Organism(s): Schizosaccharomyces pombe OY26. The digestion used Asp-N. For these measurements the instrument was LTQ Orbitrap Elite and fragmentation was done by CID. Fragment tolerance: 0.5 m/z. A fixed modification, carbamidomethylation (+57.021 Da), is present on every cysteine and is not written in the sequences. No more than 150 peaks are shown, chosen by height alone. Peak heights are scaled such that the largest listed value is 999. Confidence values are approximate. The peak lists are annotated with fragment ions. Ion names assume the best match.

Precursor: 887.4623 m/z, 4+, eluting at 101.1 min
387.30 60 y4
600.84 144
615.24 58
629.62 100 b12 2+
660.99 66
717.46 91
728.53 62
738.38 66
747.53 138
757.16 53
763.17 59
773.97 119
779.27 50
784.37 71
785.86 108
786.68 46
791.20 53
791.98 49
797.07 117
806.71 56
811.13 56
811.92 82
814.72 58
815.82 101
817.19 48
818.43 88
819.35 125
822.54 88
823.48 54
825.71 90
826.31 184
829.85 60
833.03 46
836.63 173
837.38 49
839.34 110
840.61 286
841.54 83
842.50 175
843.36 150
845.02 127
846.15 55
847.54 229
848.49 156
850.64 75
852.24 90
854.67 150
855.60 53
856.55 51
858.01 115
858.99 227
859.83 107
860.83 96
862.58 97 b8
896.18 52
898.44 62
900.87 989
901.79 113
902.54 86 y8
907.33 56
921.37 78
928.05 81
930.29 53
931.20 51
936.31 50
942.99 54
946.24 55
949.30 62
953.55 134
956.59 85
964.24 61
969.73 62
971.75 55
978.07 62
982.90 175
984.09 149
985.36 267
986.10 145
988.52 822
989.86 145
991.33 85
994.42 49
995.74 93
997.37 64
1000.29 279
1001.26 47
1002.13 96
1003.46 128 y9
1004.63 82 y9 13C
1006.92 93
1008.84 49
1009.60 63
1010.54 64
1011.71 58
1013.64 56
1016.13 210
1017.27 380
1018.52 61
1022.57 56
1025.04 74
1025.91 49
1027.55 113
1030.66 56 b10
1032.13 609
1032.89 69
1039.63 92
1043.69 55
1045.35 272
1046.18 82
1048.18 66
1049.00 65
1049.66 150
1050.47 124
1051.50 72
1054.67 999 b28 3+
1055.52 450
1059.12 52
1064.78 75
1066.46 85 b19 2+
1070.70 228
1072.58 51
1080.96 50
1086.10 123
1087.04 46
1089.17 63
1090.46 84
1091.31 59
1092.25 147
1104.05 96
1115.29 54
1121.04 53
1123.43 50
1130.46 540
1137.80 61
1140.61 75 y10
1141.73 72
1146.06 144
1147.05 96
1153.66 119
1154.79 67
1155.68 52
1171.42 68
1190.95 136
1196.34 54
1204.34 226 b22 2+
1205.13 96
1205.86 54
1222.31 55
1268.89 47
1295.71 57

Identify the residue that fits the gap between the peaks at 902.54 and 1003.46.
It works out to 100.92, which fits threonine (T) (residue mass 101.05).

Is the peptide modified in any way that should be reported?
No, none.

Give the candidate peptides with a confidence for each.
DGYRSAVLPANLLQAQRDYFGAHTFRVLPEAA (prob. 99%)

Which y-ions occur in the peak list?
y4, y8, y9 and y10.